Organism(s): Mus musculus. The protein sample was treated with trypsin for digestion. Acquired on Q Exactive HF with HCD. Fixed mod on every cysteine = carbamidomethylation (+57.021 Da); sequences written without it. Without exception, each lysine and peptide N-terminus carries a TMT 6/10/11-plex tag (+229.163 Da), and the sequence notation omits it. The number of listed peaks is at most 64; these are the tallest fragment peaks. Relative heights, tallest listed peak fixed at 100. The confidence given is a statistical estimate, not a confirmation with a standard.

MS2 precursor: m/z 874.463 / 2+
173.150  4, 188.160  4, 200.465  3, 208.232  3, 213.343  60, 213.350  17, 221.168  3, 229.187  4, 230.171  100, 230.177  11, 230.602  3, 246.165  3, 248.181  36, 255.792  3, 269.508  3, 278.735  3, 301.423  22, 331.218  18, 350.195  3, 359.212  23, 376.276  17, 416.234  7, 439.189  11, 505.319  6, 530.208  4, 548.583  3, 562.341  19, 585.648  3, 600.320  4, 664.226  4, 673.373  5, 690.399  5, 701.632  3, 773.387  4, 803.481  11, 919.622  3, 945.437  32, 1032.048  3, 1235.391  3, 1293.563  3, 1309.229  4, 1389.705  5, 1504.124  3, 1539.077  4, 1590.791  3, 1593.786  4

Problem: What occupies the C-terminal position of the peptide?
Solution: K, that is, lysine.

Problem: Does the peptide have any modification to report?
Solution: No reportable modification.

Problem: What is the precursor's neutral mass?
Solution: That works out to 1746.911 Da: (m/z − 1.00728) × 2.

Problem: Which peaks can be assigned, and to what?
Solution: 376.276 y1 +K; 505.319 y2 +E; 562.341 y3 +G; 690.399 y4 +Q; 803.481 y5 +I; 1389.705 y11; 359.212 b1 +E; 416.234 b2 +G; 600.320 b4 +PS; 945.437 b7 +TED; 673.373 y4-NH3; 331.218 a1; 530.208 internal PSTED; 230.171 whole tag

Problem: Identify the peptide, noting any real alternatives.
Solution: EGPSTEDIQGEK
How sure: 0.99

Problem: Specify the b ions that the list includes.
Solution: b1, b2, b4 and b7.